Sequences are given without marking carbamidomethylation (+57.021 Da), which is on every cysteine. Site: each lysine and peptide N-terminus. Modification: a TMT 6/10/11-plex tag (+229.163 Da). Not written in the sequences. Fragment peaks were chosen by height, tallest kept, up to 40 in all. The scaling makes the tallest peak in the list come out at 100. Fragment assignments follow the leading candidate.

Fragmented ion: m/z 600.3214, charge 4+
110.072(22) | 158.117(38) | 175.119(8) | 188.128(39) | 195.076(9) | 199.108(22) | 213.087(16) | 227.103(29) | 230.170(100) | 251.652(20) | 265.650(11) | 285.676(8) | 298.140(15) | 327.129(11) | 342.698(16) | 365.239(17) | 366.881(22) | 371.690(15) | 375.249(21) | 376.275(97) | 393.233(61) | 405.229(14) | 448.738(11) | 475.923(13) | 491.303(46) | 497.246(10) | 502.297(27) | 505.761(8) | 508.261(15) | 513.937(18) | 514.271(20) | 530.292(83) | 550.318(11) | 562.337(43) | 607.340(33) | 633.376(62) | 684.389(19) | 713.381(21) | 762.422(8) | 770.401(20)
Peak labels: 110.072 = Imm-H, 199.108 = internal PE-CO, 213.087 = internal PD, 227.103 = internal PE, 230.170 = cleaved tag, 265.650 = b2²⁺, 298.140 = internal PEA, 327.129 = internal NPD, 365.239 = a1, 371.690 = b4²⁺, 376.275 = y1, 393.233 = b1, 405.229 = b6³⁺, 475.923 = b8³⁺, 491.303 = y2, 502.297 = a2, 513.937 = b9³⁺, 514.271 = b9³⁺+i, 530.292 = b2, 550.318 = b5²⁺, 562.337 = y3, 607.340 = b6²⁺, 633.376 = y4, 684.389 = internal PDKN, 713.381 = b8²⁺, 762.422 = y5, 770.401 = b9²⁺
Possible identities: {"YHPDKNPDNPEAADK": 0.99}
Matched intensity: 79%
Backbone bonds with an ion: 12 of 14
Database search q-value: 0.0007
Protein match: DnaJ homolog subfamily C member 5 (Dnajc5, P60904)
Location: 42-56
Stretches of unproven order: P3-D4, P7-D8

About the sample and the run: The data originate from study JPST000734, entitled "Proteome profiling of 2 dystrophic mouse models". The sample was prepared from Mus musculus. Conditions of this sample: strain: C57BL/6 background; material: tibialis anterior muscle; health: mixed: healthy and Duchenne muscular dystrophy models; multiplexed genotypes: wild type, mdx, mdx52 (3 mice each); fraction: IEF fraction 63. The proteins had been digested by trypsin. Precursors were fragmented using HCD; instrument: Q Exactive.